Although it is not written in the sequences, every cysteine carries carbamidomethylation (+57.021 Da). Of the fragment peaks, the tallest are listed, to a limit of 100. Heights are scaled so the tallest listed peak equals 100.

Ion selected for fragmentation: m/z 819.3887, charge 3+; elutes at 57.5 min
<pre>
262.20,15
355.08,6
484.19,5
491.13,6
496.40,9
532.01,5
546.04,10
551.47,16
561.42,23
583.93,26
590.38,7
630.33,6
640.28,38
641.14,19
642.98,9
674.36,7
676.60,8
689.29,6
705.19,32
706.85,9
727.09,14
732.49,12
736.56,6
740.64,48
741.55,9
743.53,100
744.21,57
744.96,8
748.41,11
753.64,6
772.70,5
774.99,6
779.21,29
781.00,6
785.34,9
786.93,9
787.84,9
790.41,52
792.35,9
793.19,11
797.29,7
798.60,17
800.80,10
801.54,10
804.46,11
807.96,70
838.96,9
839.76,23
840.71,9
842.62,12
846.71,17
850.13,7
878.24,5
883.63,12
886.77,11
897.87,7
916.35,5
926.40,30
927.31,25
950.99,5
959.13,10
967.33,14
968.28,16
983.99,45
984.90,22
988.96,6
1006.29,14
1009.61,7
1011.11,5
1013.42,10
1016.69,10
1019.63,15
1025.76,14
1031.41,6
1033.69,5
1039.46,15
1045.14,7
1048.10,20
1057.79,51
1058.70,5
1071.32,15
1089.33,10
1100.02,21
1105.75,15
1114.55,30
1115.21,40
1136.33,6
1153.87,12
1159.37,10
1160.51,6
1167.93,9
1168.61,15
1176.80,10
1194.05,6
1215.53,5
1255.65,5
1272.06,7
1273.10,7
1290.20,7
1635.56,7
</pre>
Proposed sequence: DLNM[Oxidation]DCIVAEIKAQYDDIASR
ID confidence: secure
Elemental formula: C102H166N28O38S2
Theoretical neutral mass: 2455.1359 Da
Mass error: +3.4 ppm
Share of listed intensity explained: 39%
Cleavages seen: 15 of 20
Neutral mass: 2455.144 Da
Stretches of unproven order: D1-L2, K12-A13, Q14-Y15, I18-A19, S20-R21
Annotation: 262.20 y2, 561.42 y5, 583.93 y10++, 640.28 y11++, 676.60 y6, 705.19 y12++, 736.56 b13-H2O++, 740.64 y13++, 743.53 y19+++, 748.41 b6-NH3, 790.41 y14++, 846.71 y15++, 878.24 b7, 926.40 y16++, 967.33 y8, 983.99 y17++, 1006.29 b17++, 1031.41 b9-NH3, 1057.79 y18++, 1089.33 b19-H2O++, 1105.75 y19-H2O++, 1114.55 y19++

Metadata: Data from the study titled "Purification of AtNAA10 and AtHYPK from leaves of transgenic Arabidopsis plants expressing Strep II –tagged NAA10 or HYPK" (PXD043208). The analysed material came from Arabidopsis thaliana. Recorded for this sample: material: leaf; time: 6 weeks after germination; medium: soil, short-day; extract: Strep-Tactin XT affinity pull-down eluate. Cleavage enzyme: trypsin. Tandem mass spectra were obtained on Q Exactive HF by means of CID fragmentation. Expect fragment mass errors of up to 0.5 m/z.